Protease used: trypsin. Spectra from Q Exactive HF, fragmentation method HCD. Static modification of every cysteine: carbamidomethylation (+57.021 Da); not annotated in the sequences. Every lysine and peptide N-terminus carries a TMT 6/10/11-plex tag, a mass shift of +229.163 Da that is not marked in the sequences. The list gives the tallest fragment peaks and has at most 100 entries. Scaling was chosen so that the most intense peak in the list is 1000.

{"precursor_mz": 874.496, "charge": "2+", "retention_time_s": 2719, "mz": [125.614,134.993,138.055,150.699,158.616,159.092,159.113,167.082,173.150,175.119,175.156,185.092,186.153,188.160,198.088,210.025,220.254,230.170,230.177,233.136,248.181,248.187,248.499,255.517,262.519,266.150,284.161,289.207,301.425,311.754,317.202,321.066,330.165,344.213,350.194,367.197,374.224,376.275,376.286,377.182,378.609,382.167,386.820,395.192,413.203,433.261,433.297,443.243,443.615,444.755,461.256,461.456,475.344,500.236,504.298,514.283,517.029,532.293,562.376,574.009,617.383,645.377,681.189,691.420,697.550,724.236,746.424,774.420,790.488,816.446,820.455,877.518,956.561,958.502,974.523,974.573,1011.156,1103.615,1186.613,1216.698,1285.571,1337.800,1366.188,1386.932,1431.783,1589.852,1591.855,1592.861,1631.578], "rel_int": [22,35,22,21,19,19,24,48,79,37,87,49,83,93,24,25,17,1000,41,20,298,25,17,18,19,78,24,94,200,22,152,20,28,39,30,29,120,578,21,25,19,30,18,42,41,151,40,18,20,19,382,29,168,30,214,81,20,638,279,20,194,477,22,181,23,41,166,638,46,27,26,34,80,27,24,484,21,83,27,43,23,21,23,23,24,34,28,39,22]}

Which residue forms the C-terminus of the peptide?
K, that is, lysine.

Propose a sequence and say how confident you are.
SGSALEPSVESVK
Match probability: 99%
Alternative assignments: n/a

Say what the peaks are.
cleaved tag at 230.170, b(4) at 532.293, b(6) at 774.420, y(1) at 376.275, y(7) at 974.573, b(5) at 645.377, b(3) at 461.256, y(3) at 562.376, a(4) at 504.298, a(5) at 617.383, y(4) at 691.420, y(2) at 475.344, a(6) at 746.424, b(1) at 317.202, a(3) at 433.261, b(2) at 374.224, a(1) at 289.207, y(8) at 1103.615, b(4)-18 at 514.283, y(7)-18 at 956.561, int PSV-18 at 266.150, int PS at 185.092, int PS-18 at 167.082, y(5) at 790.488, y(9) at 1216.698, int EPSV at 413.203, y(6) at 877.518, int PSVES at 500.236, b(10) at 1186.613, b(8) at 958.502, int PSV at 284.161, y(12) at 1431.783, b(3)-18 at 443.243

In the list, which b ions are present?
b1, b2, b3, b4, b5, b6, b8 and b10.

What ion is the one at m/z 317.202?
m/z 317.202 is assigned as b(1), that is, the first residue (S), charge 1+.